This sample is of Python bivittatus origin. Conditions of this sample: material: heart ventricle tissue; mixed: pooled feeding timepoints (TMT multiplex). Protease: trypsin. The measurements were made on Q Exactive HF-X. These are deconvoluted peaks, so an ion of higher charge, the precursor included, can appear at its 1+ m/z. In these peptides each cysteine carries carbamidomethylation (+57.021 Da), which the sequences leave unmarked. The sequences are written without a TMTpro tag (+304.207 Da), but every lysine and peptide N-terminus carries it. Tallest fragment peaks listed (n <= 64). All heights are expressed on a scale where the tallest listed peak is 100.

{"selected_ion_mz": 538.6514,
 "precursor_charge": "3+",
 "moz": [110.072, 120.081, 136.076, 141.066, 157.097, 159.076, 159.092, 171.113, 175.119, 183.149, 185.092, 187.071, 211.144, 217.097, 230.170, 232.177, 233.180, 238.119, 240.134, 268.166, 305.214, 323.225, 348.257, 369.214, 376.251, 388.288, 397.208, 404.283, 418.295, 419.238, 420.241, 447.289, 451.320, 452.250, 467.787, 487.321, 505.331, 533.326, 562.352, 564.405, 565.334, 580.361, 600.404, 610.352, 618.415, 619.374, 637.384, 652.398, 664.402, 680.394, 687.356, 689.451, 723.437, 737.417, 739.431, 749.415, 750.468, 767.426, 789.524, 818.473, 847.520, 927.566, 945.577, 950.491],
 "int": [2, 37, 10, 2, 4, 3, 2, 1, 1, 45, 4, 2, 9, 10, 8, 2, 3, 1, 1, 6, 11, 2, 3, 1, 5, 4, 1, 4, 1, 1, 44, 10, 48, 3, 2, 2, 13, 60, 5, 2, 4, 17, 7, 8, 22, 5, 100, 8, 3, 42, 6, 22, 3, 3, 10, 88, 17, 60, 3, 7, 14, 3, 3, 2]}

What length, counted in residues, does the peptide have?
It has 9 residues.

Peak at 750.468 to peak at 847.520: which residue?
Between the peaks lies a gap of 97.052, matching proline (P), for which the residue mass is 97.053.

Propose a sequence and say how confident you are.
DIFSPIGEK
Estimated confidence: high, 99%

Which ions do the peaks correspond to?
m/z 637.384: y3
m/z 749.415: b4-H2O
m/z 533.326: b2
m/z 767.426: b4
m/z 451.320: y1
m/z 183.149: internal PI-CO
m/z 420.241: b1
m/z 680.394: b3
m/z 120.081: imm F
m/z 750.468: y4
m/z 580.361: y2
m/z 847.520: y5
m/z 505.331: a2
m/z 305.214: tag ion
m/z 739.431: a4
m/z 211.144: internal PI
m/z 652.398: a3
m/z 268.166: internal PIG
m/z 562.352: y2-H2O
m/z 619.374: y3-H2O
m/z 157.097: internal SP-CO
m/z 185.092: internal SP
m/z 159.076: internal GE-CO
m/z 187.071: internal GE
m/z 171.113: internal IG
m/z 397.208: internal PIGE